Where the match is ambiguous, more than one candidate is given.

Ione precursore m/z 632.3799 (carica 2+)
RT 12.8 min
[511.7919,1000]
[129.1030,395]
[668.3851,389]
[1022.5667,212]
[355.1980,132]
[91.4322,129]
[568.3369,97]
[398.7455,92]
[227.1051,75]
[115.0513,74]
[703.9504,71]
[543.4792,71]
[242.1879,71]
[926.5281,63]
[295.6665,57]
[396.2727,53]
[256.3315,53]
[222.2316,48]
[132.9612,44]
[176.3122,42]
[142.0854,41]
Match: KLPEKPKPNGR (0.90)
Modifications: none
Elemental formula: C56H98N18O15
Precursor mass error: -0.5 ppm
Cleavages seen: 4 of 10
Protein's organism: Mus musculus
Fragment ions:
[511.7919,1000] y9^2+
[129.1030,395] ?
[668.3851,389] y6
[1022.5667,212] y9
[355.1980,132] internal PEK
[91.4322,129] ?
[568.3369,97] y10^2+
[398.7455,92] y7^2+
[227.1051,75] internal PE
[115.0513,74] ?
[703.9504,71] ?
[543.4792,71] ?
[242.1879,71] b2
[926.5281,63] ?
[295.6665,57] ?
[396.2727,53] ?
[256.3315,53] ?
[222.2316,48] ?
[132.9612,44] ?
[176.3122,42] ?
[142.0854,41] ?

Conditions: The biological source of the sample is Mus musculus. Conditions of this sample: strain: B16F10; material: cells; genotype: stable expression of TurboID-MFN2; extract: streptavidin pull-down of biotinylated proteins. Protease: trypsin. Spectra were recorded on Q Exactive using HCD fragmentation.